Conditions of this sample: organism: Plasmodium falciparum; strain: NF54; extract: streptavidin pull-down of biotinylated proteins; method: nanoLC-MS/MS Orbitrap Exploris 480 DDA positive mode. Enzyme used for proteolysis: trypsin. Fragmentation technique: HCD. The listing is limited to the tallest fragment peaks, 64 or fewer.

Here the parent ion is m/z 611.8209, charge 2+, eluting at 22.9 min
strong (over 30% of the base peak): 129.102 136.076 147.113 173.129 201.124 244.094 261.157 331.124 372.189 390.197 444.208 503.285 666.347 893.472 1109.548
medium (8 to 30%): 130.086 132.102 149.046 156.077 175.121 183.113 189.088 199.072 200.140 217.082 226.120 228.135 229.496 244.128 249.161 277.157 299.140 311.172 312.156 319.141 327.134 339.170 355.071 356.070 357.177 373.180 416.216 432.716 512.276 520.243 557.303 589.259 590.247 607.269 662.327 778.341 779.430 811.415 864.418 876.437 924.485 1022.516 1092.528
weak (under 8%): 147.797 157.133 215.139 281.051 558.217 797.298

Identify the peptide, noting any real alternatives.
ISENIYIENK - 99%

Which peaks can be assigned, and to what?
{"129.102": "y1-H2O+", "130.086": "y1-NH3+", "136.076": "imm(Y)", "147.113": "y1+", "173.129": "a2+", "183.113": "b2-H2O+", "189.088": "internal SE-CO", "199.072": "internal SE-H2O", "200.140": "internal NI-CO", "201.124": "b2+", "217.082": "internal SE", "228.135": "internal NI", "244.094": "internal EN", "244.128": "y2-NH3+", "249.161": "internal IY-CO", "261.157": "y2+", "277.157": "internal IY", "312.156": "b3-H2O+", "331.124": "internal SEN", "357.177": "internal ENI", "372.189": "y3-H2O+", "390.197": "y3+", "416.216": "a4+", "444.208": "b4+", "503.285": "y4+", "520.243": "internal ENIY", "666.347": "y5+", "779.430": "y6+", "893.472": "y7+", "1022.516": "y8+", "1092.528": "y9-NH3+", "1109.548": "y9+"}

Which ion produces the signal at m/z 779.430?
The signal at m/z 779.430 corresponds to y6+, namely the last 6 residues (IYIENK), charge 1+.

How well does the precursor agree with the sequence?
The theoretical value, m/z 611.8193, yields a relative error of +2.6 ppm.

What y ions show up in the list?
y1, y2, y3, y4, y5, y6, y7, y8 and y9.

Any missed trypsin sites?
Zero.